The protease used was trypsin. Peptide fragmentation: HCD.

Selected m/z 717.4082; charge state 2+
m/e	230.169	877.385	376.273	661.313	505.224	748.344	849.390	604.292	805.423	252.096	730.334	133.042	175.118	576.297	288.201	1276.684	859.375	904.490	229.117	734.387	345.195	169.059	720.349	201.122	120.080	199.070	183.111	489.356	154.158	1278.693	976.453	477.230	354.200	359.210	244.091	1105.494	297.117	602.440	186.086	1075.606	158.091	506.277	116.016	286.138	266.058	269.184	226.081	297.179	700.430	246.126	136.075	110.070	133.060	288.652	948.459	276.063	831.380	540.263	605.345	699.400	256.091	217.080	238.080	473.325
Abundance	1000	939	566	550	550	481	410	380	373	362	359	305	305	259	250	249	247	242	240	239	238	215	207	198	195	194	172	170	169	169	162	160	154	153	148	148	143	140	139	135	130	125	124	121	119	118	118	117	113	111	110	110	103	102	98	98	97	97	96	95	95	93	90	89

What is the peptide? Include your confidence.
(+229.16)-EFVEAVLELR (prob. 99%)

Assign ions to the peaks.
F immonium 120.080, y1-NH3 158.091, y1 175.118, tag ion 230.169, y2 288.201, b1 359.210, b2 506.277, b3 605.345, y6 700.430, b4 734.387, b5 805.423, b6 904.490, y9 1075.606

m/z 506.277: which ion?
mz=506.277; ion=b2; description=the first 2 residues (EF), charge 1+

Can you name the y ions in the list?
y1, y2, y6 and y9.

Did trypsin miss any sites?
None present.

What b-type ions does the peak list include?
b1, b2, b3, b4, b5 and b6.